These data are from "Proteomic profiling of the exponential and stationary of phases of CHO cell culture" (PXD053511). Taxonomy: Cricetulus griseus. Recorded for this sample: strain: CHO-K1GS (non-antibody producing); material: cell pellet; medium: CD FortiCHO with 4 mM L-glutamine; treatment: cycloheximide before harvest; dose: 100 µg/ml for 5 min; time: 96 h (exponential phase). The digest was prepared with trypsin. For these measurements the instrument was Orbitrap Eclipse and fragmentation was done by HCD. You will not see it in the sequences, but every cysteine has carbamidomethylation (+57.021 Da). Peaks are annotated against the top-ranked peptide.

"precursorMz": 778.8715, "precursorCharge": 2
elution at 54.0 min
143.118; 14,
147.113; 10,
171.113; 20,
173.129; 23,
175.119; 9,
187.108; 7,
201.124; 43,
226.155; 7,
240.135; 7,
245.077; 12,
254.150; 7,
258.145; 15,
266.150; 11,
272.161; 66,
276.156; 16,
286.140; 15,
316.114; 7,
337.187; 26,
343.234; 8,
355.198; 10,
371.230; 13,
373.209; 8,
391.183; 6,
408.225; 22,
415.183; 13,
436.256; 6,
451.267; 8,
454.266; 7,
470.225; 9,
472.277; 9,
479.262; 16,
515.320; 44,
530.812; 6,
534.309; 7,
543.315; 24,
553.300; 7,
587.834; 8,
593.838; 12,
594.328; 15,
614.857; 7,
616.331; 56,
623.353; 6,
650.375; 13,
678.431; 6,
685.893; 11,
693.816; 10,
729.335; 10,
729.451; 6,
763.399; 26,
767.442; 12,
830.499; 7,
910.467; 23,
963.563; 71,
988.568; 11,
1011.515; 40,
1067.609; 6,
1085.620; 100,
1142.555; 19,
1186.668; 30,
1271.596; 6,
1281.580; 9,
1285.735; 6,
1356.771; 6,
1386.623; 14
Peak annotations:
616.331,y5
1011.515,y8
763.399,y6
910.467,y7
171.113,b2
1142.555,y9
276.156,y2
286.140,b3
258.145,a3
1386.623,y11
143.118,a2
415.183,b4
693.816,y11²⁺
729.335,y12²⁺
147.113,y1
1281.580,b11
470.225,internal PKDE
316.114,internal ADE
391.183,y3
1271.596,y10
Assignment: VADEMTFFPKDEK (almost certain)
Mods: none
Precursor error: +3.6 ppm
Explained intensity: 31%
Backbone bonds with an ion: 11 of 12
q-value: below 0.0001
Precursor neutral mass: 1555.728 Da
Residues the ladder does not order: P9-K10